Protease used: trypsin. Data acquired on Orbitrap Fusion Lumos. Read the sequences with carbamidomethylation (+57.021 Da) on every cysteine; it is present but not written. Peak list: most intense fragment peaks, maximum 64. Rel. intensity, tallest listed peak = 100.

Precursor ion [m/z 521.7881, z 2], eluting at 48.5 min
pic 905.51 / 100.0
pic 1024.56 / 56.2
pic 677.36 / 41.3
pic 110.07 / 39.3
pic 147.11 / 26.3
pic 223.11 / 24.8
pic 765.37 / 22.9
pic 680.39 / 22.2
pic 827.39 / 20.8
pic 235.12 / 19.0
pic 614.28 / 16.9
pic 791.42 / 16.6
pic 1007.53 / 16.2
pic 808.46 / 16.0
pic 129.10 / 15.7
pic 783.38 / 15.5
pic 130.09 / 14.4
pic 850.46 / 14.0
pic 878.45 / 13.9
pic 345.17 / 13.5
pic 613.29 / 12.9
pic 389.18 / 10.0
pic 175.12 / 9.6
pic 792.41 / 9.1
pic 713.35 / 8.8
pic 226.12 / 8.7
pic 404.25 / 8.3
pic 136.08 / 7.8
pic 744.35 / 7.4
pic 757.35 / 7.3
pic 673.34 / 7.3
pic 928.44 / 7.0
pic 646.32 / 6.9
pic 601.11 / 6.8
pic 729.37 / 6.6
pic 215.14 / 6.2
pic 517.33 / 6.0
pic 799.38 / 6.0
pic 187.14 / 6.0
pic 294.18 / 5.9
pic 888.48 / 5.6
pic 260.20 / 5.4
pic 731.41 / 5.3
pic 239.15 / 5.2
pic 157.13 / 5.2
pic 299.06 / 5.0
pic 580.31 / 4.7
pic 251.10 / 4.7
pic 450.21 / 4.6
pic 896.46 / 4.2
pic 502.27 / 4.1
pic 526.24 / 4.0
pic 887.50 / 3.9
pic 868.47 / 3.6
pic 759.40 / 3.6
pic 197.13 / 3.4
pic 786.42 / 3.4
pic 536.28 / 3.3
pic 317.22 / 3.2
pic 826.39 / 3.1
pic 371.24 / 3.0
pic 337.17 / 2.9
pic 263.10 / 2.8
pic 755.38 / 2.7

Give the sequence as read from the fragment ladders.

The neutral mass is 1041.562 Da for the 2+ precursor at m/z 521.7881.

y series, read from the C-terminus, starting from water plus a proton (19.018):
y1 147.11: +128.09 = K
y2 260.20: +113.09 = L/I
y3 317.22: +57.02 = G
y4 404.25: +87.03 = S
y5 517.33: +113.08 = L/I
y6 680.39: +163.06 = Y
y7 808.46: +128.07 = Q
y8 905.51: +97.05 = P
Step from the last y ion to MH+: 137.06 = H

b series (read from the N-terminus; start 1.007, a proton):
b2 235.12: +234.11 = a gap that could be A + Y, or F + S, or H + P
b4 526.24: +291.12 = a gap that could be Q + Y
b? 783.38: +257.14 = a gap that could be E + K, or R + T
b? 896.46: +113.08 = L/I
Beyond the last b ion, up to the whole peptide (MH+, less water): 128.10 = K

The match is HPQYLSGIK (calculated mass 1041.561 Da). Telling L from I takes more than these masses.

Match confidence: 0.99
Marked peaks: 110.07 [Imm-H] | 129.10 [y1-H2O] | 130.09 [y1-NH3] | 136.08 [Imm-Y] | 147.11 [y1] | 226.12 [int PQ] | 235.12 [b2] | 260.20 [y2] | 317.22 [y3] | 345.17 [b3-H2O] | 389.18 [int PQY] | 404.25 [y4] | 502.27 [int PQYL] | 517.33 [y5] | 526.24 [b4] | 646.32 [int PQYLSG] | 680.39 [y6] | 755.38 [a7] | 765.37 [b7-H2O] | 783.38 [b7] | 808.46 [y7] | 868.47 [a8] | 878.45 [b8-H2O] | 887.50 [y8-H2O] | 888.48 [y8-NH3] | 896.46 [b8] | 905.51 [y8]